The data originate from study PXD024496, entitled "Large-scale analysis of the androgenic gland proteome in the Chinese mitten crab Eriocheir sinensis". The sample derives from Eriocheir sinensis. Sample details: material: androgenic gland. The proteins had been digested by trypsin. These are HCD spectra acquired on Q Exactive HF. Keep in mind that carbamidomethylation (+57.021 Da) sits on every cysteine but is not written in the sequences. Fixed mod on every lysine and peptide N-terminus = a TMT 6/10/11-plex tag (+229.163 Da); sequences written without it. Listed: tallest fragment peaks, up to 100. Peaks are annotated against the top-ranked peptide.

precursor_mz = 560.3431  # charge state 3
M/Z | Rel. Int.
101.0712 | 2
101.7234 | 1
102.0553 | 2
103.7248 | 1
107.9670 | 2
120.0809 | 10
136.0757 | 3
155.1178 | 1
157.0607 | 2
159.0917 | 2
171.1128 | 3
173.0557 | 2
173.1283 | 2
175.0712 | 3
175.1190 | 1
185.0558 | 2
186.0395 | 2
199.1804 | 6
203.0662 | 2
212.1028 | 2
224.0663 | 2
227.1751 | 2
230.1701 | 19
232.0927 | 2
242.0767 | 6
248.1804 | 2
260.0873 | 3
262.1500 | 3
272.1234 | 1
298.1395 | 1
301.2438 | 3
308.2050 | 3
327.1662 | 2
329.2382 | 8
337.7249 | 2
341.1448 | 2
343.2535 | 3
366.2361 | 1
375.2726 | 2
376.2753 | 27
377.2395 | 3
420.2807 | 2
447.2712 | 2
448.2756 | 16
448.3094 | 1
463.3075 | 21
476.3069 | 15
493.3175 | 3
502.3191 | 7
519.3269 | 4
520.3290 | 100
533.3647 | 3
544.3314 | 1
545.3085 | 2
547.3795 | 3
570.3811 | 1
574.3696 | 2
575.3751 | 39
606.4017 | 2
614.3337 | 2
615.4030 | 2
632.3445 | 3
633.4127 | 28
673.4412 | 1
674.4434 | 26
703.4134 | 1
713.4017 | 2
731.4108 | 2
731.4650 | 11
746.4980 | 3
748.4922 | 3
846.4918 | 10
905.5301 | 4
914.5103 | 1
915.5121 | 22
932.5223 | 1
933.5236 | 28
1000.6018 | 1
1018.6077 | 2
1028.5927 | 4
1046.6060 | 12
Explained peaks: y1 +K (376.2753); y2 +S (463.3075); y3 +G (520.3290); y4 +L (633.4127); y5 +L (746.4980); b1 +V (329.2382); b2 +F (476.3069); b3 +V (575.3751); b4 +V (674.4434); b5 +G (731.4650); b6 +N(deam) (846.4918); b7 +S (933.5236); b8 +L (1046.6060); y3-H2O (502.3191); y4-H2O (615.4030); y4-H2O 2+ (308.2050); b7-H2O (915.5121); b8-H2O (1028.5927); a1 (301.2438); a2 (448.3094); a3 (547.3795); a7 (905.5301); a8 (1018.6077); internal LG (171.1128); internal GN(deam) (173.0557); internal N(deam)S-CO (175.0712); internal N(deam)S-H2O (185.0558); internal LL-CO (199.1804); internal N(deam)S (203.0662); internal LL (227.1751); internal GN(deam)S-H2O (242.0767); internal GN(deam)S (260.0873); internal VGN(deam) (272.1234); imm F (120.0809); whole tag (230.1701)
Candidates:
- VFVVGN(deam)SLLGSK (very high)
Mods: deamidation on N6
Chemical formula: C72[13C]8H133N15[15N]2O21
Precursor error: +0.2 ppm
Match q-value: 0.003
From protein: PIgR (pigr, A0A7S8FJZ1)
Position in protein: 127-138
Precursor neutral mass: 1678.007 Da